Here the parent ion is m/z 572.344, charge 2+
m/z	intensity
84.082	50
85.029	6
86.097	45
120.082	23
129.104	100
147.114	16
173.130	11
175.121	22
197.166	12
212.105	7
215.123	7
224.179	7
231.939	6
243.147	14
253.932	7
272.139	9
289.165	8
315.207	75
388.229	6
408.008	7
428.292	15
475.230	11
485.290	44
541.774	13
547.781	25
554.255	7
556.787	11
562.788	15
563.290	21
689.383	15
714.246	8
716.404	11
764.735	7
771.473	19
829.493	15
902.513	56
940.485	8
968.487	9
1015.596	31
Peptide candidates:
- KIMTEILPAK (99%)
Mods: none
Molecular formula: C52H94N12O14S
Precursor neutral mass: 1142.673 Da
Matched peaks:
y1-H2O: 129.104
y3: 315.207
y8: 902.513
imm(K-NH3): 84.082
imm(L/I): 86.097
y9: 1015.596
y7: 771.473
y1: 147.114
y4: 428.292
b7: 829.493
b6: 716.404
IMTE internal: 475.230
b2-H2O: 224.179

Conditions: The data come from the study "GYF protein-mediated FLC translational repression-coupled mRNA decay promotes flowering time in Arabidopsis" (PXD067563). The sample was sourced from Arabidopsis thaliana. Recorded for this sample: material: seedlings; time: 1 week old; genotype: wild type; treatment: GFP-Trap pull-down; extract: GFP-Trap immunoprecipitate, on-bead digest. Digestion of the proteins employed trypsin. Precursors were fragmented using HCD; instrument: Orbitrap Eclipse.